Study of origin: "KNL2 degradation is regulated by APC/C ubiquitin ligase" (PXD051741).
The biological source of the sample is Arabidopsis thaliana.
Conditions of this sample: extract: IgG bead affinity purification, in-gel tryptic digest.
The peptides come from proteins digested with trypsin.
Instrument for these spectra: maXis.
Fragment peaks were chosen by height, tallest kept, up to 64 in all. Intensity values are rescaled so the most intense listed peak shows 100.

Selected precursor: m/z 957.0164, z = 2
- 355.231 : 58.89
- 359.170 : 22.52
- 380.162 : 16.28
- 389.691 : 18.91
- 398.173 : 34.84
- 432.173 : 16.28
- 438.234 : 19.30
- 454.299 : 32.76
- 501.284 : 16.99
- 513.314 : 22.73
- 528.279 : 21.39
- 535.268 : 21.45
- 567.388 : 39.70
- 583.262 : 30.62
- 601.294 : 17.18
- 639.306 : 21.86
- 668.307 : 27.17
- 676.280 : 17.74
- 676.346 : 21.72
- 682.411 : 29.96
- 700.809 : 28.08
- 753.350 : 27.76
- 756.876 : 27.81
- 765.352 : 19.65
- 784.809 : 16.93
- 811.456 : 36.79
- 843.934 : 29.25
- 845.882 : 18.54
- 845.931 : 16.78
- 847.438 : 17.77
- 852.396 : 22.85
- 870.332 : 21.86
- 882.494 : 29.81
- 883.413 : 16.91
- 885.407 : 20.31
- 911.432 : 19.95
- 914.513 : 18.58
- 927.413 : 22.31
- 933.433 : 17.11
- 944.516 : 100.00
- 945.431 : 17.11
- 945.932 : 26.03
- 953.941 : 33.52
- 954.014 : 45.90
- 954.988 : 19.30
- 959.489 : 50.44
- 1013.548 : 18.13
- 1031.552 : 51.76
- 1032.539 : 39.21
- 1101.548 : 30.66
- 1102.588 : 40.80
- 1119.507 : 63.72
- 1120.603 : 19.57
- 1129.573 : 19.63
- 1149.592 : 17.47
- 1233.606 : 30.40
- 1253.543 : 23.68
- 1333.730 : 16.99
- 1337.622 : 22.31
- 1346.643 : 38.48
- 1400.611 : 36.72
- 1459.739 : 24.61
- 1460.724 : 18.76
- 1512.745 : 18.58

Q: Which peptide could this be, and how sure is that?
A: LIQVLDEASPVEVMELK (prob. 99%)

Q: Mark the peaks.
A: 355.231 [b3] | 454.299 [b4] | 567.388 [b5] | 682.411 [b6] | 811.456 [b7] | 843.934 [y15²⁺] | 882.494 [b8] | 944.516 [y8] | 1013.548 [y9-H2O] | 1031.552 [y9] | 1102.588 [y10] | 1346.643 [y12] | 1459.739 [y13]

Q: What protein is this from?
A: Quinolinate synthase, chloroplastic (QS, Q9FGS4), residues 166 to 182 (other genes whose proteins hold it: 1).